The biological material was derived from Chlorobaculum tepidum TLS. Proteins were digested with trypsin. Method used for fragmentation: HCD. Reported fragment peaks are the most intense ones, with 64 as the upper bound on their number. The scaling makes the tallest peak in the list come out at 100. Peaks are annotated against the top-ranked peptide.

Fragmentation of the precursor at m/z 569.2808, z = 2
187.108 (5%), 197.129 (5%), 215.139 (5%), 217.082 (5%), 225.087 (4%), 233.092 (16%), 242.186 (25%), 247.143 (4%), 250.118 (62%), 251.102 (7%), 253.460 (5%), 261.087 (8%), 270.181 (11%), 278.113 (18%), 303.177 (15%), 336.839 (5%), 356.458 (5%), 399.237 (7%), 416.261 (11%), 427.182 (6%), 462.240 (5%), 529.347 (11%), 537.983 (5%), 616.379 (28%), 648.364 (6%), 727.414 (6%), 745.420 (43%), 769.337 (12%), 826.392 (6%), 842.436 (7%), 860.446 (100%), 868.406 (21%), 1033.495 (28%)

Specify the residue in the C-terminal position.
It is arginine (R).

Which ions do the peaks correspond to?
ion	m/z
y7	860.446
a2	250.118
y6	745.420
y5	616.379
b2	278.113
y2	303.177
y3	416.261
y4	529.347
b2-NH3	261.087
y7-H2O	842.436
y3-NH3	399.237
y6-H2O	727.414
internal-ES	217.082

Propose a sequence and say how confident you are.
NYDESLIQR (99%)

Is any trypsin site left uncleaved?
No site was missed.